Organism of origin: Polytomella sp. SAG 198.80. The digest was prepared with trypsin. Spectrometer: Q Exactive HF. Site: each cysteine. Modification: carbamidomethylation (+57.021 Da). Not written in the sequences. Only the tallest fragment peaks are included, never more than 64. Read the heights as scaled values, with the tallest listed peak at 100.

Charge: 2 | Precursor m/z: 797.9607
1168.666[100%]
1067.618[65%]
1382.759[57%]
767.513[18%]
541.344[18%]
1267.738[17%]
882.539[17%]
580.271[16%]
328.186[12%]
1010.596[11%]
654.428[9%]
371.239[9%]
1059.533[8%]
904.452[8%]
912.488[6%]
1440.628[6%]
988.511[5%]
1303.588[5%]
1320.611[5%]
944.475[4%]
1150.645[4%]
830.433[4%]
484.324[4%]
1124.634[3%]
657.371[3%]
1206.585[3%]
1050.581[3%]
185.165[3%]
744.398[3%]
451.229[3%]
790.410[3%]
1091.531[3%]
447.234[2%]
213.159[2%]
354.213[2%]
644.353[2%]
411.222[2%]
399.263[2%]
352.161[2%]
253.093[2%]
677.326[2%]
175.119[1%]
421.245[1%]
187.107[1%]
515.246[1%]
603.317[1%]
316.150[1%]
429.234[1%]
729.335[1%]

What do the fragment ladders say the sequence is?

The 2+ precursor at m/z 797.9607 corresponds to a neutral mass of 1593.907 Da.

y ladder, read from the C-terminal end, beginning with water plus a proton (19.018):
y1 175.119: +156.101 = R
y3 371.239: +196.120 = a gap (could be P + V, in either order)
y4 484.324: +113.085 = L/I
y5 541.344: +57.020 = G
y6 654.428: +113.084 = L/I
y7 767.513: +113.085 = L/I
y8 882.539: +115.026 = D
y9 1010.596: +128.057 = Q
y10 1067.618: +57.022 = G
y11 1168.666: +101.048 = T
y12 1267.738: +99.072 = V
y13 1382.759: +115.021 = D
Delta (MH+ - last y): 212.16 = a gap (could be L/I + V, in either order)

Here is the b series, read from the N-terminus and starting from a proton (1.007):
b2 213.159: +212.152 = a gap (could be L/I + V, in either order)
b3 328.186: +115.027 = D

What the steps support is {212.152}DVTGQDLLGL{196.120}R; they leave the rest open. Mass does not tell L from I, so L stands for either.

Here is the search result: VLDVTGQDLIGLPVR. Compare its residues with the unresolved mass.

The gap of 212.152 is VL, calculated 212.152.
The gap of 196.120 is PV, calculated 196.121.
Its calculated mass is 1593.909 Da, and the precursor gives 1593.907.

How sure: confident
Ions assigned:
175.12 y1
185.17 a2
213.16 b2
316.15 DVT internal
328.19 b3
354.21 y3-NH3
371.24 y3
429.23 LDVT internal
484.32 y4
541.34 y5
654.43 y6
767.51 y7
882.54 y8
1010.60 y9
1067.62 y10
1150.65 y11-H2O
1168.67 y11
1267.74 y12
1382.76 y13